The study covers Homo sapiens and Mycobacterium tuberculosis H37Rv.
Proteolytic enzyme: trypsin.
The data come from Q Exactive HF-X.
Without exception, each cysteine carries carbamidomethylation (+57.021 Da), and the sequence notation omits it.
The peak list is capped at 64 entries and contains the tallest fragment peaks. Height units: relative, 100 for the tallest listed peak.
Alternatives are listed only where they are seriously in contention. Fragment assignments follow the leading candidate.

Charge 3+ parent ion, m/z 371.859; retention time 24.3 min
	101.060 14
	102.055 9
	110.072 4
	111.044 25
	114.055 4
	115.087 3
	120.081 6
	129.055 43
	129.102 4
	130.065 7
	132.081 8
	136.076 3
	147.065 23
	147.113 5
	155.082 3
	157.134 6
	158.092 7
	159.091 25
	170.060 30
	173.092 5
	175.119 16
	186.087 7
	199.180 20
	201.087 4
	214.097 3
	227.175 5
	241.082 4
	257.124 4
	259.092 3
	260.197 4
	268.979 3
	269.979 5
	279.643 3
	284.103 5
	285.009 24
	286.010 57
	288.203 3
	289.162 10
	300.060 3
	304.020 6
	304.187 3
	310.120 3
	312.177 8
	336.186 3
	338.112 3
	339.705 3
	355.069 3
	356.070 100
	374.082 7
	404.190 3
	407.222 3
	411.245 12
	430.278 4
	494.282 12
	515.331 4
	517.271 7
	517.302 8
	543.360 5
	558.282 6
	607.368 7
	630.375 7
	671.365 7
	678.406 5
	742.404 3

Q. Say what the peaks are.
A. 110.07 [Imm-H]; 158.09 [y1-NH3]; 159.09 [Imm-W]; 175.12 [y1]; 279.64 [y4²⁺]; 284.10 [b2-NH3]; 304.19 [y5-CH4SO²⁺]; 312.18 [y2]; 336.19 [y5²⁺]; 407.22 [y7²⁺]; 411.25 [y3]; 494.28 [y4-CH4SO]; 558.28 [y4]; 607.37 [y5-CH4SO]; 671.37 [y5]; 678.41 [y6-CH4SO]; 742.40 [y6]

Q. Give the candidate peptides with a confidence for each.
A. WNAAIM[+15.9949]VHR
Reliability: 99%

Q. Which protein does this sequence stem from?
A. Pyruvate dehydrogenase E1 component (aceE, P9WIS9, Mycobacterium tuberculosis), residues 115 to 123.

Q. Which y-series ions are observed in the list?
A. y1, y2, y3, y4, y5, y6 and y7.

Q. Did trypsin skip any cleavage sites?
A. Count: 0.